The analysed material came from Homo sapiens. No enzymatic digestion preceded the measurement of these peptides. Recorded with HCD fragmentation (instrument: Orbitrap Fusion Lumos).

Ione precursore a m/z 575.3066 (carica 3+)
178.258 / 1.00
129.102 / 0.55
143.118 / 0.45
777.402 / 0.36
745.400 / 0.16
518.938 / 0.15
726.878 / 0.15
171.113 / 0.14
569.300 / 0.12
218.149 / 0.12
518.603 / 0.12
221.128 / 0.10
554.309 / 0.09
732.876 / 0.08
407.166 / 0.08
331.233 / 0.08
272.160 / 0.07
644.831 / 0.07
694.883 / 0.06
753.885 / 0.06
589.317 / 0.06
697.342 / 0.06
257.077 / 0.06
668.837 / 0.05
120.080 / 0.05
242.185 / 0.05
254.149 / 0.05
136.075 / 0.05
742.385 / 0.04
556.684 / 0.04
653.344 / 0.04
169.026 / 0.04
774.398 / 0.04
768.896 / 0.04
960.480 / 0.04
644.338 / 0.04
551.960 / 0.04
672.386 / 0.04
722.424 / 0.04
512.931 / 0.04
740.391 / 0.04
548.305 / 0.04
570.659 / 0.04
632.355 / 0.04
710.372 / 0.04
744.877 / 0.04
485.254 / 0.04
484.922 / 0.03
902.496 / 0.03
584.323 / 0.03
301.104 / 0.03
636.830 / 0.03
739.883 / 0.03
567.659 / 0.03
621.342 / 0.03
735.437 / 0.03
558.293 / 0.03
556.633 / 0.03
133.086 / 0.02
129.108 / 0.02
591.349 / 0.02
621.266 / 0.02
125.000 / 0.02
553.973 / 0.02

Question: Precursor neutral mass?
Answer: 1722.898 Da, from (m/z − 1.00728) × 3.

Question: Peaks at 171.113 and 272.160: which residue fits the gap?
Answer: Subtraction gives 101.047, which matches the residue mass of threonine (T) (101.048).

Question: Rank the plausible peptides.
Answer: GLTFQM(ox)KKNAEELKA (confidence 99%)

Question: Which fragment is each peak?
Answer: 120.080 is imm F; 143.118 is a2; 171.113 is b2; 218.149 is y2; 254.149 is b3-H2O; 272.160 is b3; 331.233 is y3; 484.922 is y12 3+; 485.254 is y12 3+ 13C; 518.603 is y13 3+; 518.938 is y13 3+ 13C; 553.973 is precursor-CH4SO 3+; 569.300 is precursor-H2O 3+; 589.317 is y5; 621.342 is y11-CH4SO 2+; 644.338 is y11-H2O 2+; 644.831 is y11-NH3 2+; 653.344 is y11 2+; 694.883 is y12-CH4SO 2+; 697.342 is b12 2+; 726.878 is y12 2+; 744.877 is b13-H2O 2+; 745.400 is y13-CH4SO 2+; 753.885 is b13 2+; 768.896 is y13-NH3 2+; 774.398 is y7; 777.402 is y13 2+; 902.496 is y8